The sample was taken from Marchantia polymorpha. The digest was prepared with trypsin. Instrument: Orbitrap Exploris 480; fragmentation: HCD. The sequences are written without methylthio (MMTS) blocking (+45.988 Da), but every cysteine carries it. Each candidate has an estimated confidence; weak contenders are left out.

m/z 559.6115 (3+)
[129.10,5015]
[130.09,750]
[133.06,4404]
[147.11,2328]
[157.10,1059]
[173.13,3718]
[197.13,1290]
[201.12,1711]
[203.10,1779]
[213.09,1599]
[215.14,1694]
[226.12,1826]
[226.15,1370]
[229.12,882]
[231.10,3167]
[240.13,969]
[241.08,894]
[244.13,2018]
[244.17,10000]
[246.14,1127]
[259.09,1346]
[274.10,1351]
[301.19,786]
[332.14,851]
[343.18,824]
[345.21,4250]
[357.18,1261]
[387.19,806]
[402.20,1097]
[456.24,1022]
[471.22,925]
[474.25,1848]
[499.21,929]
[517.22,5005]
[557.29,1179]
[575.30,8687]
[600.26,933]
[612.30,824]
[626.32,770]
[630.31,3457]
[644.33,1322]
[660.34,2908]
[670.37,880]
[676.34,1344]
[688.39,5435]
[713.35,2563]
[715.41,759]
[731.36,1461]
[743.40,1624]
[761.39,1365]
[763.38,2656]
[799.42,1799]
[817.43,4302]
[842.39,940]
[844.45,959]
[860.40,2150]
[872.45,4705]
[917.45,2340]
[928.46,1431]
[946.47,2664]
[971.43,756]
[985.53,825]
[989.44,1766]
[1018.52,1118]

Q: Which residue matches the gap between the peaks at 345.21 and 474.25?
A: The residue mass of glutamate (E) is 129.04, which matches the gap of 129.04.

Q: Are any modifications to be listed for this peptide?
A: No.

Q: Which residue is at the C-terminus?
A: Lysine, K.

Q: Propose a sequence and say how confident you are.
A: {"DKSADLTEELTETPK": "99%"}

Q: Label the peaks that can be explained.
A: y1-H2O+ (129.10) | y1-NH3+ (130.09) | y1+ (147.11) | int(LT-H2O) (197.13) | int(TE-CO) (203.10) | int(TE-H2O) (213.09) | int(LT) (215.14) | b2-H2O+ (226.12) | y2-H2O+ (226.15) | y4-NH3++ (229.12) | int(TE) (231.10) | int(EE-H2O) (241.08) | b2+ (244.13) | y2+ (244.17) | int(EE) (259.09) | int(SAD) (274.10) | int(TET) (332.14) | y3+ (345.21) | b7-H2O++ (357.18) | int(SADL) (387.19) | b4+ (402.20) | y4-H2O+ (456.24) | y4+ (474.25) | b5-H2O+ (499.21) | b5+ (517.22) | y5-H2O+ (557.29) | y5+ (575.30) | b6-H2O+ (612.30) | b6+ (630.31) | y6-H2O+ (670.37) | y6+ (688.39) | b7-H2O+ (713.35) | b7+ (731.36) | y7-H2O+ (799.42) | y7+ (817.43) | b8-H2O+ (842.39) | b8+ (860.40) | y8-H2O+ (928.46) | y8+ (946.47) | b9-H2O+ (971.43) | b9+ (989.44)